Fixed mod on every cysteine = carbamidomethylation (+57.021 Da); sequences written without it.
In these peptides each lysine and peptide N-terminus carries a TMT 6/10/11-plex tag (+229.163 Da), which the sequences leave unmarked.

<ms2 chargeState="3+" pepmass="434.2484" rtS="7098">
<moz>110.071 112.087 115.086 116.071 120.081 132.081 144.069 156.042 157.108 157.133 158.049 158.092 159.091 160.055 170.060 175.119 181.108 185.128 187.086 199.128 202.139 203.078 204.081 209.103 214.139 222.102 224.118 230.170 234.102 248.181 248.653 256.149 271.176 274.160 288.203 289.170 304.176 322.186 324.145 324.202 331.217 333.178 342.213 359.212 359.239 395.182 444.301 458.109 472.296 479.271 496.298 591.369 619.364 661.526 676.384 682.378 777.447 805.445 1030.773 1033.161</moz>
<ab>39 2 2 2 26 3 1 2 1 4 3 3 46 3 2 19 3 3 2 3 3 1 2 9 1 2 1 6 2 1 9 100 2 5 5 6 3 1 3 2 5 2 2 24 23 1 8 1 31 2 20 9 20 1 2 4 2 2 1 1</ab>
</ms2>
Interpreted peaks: 175.119 (y1 +R) | 288.203 (y2 +L) | 359.239 (y3 +A) | 496.298 (y4 +H) | 248.653 (y4^2+) | 682.378 (y5 +W) | 359.212 (b1 +E) | 472.296 (b2 +L) | 619.364 (b3 +F) | 805.445 (b4 +W) | 157.108 (y1-H2O) | 158.092 (y1-NH3) | 271.176 (y2-NH3) | 342.213 (y3-NH3) | 479.271 (y4-NH3) | 333.178 (y5-NH3^2+) | 331.217 (a1) | 444.301 (a2) | 591.369 (a3) | 777.447 (a4) | 157.133 (internal-AL-CO) | 181.108 (internal-HA-CO) | 185.128 (internal-AL) | 209.103 (internal-HA) | 322.186 (internal-HAL) | 324.145 (internal-WH) | 395.182 (internal-WHA) | 110.071 (imm(H)) | 112.087 (imm(R-NH3)) | 120.081 (imm(F)) | 159.091 (imm(W)) | 230.170 (intact tag)
What it could be:
* ELFWHALR: confident
PTMs: only the fixed ones
Formula: C60[13C]4H94N15[15N]O13
Theoretical neutral mass: 1299.7291 Da
Mass error: -4.4 ppm
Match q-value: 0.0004
Protein: Deubiquitinating protein VCPIP1 (Vcpip1, Q8CDG3)
Location: 231-238
Protein's organism: Mus musculus
Measured neutral mass: 1299.723 Da
Order not fixed by the main ion series: none

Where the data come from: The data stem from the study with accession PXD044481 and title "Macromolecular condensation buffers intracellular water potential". Species sampled: Mus musculus. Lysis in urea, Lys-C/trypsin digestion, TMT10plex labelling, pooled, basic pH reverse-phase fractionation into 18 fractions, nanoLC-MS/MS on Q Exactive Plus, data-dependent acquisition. Sample details: material: primary lung fibroblasts; tmt channels: control, hypoosmotic, hyperosmotic, low temperature, high temperature (duplicates) mixed in one run. Peptides were generated by digestion with trypsin. How were the ions fragmented? By HCD.